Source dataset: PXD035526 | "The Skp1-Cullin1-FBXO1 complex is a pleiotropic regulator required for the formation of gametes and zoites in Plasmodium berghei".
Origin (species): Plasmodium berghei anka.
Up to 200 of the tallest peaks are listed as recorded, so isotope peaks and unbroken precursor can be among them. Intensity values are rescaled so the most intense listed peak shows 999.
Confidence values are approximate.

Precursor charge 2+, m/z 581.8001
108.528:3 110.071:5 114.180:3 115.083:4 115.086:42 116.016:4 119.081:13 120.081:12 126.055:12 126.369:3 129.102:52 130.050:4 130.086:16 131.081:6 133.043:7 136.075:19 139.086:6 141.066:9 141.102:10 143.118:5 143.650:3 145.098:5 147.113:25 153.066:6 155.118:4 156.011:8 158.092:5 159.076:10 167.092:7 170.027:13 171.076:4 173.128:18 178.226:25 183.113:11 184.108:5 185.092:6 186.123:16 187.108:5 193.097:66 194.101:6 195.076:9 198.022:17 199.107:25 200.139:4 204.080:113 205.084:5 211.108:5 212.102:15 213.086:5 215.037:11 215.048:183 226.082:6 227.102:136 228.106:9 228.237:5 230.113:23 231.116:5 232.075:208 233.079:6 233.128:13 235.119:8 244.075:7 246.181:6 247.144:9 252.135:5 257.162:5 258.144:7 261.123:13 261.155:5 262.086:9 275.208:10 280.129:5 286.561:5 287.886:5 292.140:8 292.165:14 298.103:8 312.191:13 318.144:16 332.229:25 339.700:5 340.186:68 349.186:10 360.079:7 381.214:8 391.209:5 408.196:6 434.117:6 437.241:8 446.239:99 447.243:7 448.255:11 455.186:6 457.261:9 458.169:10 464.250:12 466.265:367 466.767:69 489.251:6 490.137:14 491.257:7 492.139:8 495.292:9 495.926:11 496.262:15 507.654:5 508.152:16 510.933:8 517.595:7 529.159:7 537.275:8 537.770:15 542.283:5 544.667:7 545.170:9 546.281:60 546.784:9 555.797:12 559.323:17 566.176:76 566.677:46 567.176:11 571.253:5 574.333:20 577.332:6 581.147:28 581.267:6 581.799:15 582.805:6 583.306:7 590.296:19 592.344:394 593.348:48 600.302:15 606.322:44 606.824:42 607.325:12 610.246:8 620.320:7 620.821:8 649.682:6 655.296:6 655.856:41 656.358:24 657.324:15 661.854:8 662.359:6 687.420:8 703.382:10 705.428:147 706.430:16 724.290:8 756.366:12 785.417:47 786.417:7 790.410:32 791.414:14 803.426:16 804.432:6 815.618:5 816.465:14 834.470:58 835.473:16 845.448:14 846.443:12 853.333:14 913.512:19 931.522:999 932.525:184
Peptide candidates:
1) AC(+57.02)PEIPYGKK - 99%
Modifications: carbamidomethylation on C2; Mass error: +0.4 ppm; Share of listed intensity explained: 68%; Bonds covered: 9 of 9; Precursor neutral mass: 1161.586 Da; Order taken from the database: none
Annotated peaks: {"147.113": "y1", "275.208": "y2", "332.229": "y3", "495.292": "y4", "592.344": "y5", "705.428": "y6", "834.470": "y7", "931.522": "y8", "466.265": "y8^2+", "546.281": "y9^2+", "232.075": "b2", "458.169": "b4", "571.253": "b5", "129.102": "y1-18", "130.086": "y1-17", "816.465": "y7-18", "913.512": "y8-18", "457.261": "y8-18^2+", "537.275": "y9-18^2+", "537.770": "y9-17^2+", "204.080": "a2", "581.799": "prec^2+", "186.123": "GK internal", "199.107": "PE-28 internal", "227.102": "PE internal", "233.128": "PY-28 internal", "261.123": "PY internal", "318.144": "PYG internal", "340.186": "PEI internal", "349.186": "YGK internal", "437.241": "PEIP internal", "446.239": "PYGK internal", "600.302": "PEIPY internal", "657.324": "PEIPYG internal", "133.043": "immonium C(cam)", "136.075": "immonium Y", "205.084": "a2 M+1", "228.106": "PE internal M+1", "233.079": "b2 M+1", "447.243": "PYGK internal M+1", "466.767": "y8^2+ M+1", "546.784": "y9^2+ M+1", "593.348": "y5 M+1", "706.430": "y6 M+1", "835.473": "y7 M+1", "932.525": "y8 M+1"}